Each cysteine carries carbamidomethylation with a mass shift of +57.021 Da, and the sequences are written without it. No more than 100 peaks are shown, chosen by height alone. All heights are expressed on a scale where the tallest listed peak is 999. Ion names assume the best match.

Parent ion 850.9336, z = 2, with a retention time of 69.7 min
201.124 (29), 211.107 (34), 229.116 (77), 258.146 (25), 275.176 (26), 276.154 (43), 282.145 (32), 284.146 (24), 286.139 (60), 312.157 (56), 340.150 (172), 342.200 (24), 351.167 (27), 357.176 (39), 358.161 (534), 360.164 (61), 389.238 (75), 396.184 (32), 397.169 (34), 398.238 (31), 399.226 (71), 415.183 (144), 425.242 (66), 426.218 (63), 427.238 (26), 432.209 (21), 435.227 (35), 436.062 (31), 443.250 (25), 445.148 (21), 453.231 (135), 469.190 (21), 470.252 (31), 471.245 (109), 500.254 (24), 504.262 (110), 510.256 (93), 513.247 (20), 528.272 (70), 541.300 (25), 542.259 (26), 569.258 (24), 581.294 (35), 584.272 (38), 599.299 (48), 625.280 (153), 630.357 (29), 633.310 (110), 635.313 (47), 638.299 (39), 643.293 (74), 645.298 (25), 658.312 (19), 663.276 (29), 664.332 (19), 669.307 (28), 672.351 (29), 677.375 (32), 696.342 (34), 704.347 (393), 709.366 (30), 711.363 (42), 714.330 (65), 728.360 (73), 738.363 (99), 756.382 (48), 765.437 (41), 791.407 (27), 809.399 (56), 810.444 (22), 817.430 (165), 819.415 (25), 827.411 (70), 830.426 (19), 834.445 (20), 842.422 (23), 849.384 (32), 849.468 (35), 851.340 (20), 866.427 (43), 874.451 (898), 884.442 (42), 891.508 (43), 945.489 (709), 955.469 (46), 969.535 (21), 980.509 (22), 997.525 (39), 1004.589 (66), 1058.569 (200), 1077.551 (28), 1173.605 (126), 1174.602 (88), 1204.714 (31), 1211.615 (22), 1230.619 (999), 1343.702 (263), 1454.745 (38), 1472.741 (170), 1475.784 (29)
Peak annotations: [(276.154, "y2"), (389.238, "y3"), (504.262, "y4"), (633.310, "y5"), (704.347, "y6"), (817.430, "y7"), (874.451, "y8"), (945.489, "y9"), (1058.569, "y10"), (1173.605, "y11"), (1230.619, "y12"), (1343.702, "y13"), (672.351, "y13^2+"), (1472.741, "y14"), (229.116, "b2"), (358.161, "b3"), (471.245, "b4"), (528.272, "b5"), (643.293, "b6"), (756.382, "b7"), (827.411, "b8"), (884.442, "b9"), (997.525, "b10"), (258.146, "y2-H2O"), (1454.745, "y14-H2O"), (728.360, "y14-NH3^2+"), (211.107, "b2-H2O"), (340.150, "b3-H2O"), (453.231, "b4-H2O"), (510.256, "b5-H2O"), (625.280, "b6-H2O"), (738.363, "b7-H2O"), (809.399, "b8-H2O"), (866.427, "b9-H2O"), (201.124, "a2"), (443.250, "a4"), (842.422, "prec-NH3^2+"), (286.139, "internal-IGD"), (342.200, "internal-VEI"), (357.176, "internal-GDLA"), (399.226, "internal-VEIG"), (415.183, "internal-EIGD"), (1174.602, "y11 M+1")]
Sequence: EVEIGDLAGLAEDLEK (prob. 99%)
Elemental formula: C73H121N17O29
Backbone bonds with an ion: 13 of 15
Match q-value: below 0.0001

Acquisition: This sample is of Arabidopsis thaliana origin. Sample details: extract: IgG bead affinity purification, in-gel tryptic digest. enzyme=trypsin. Spectrometer: maXis.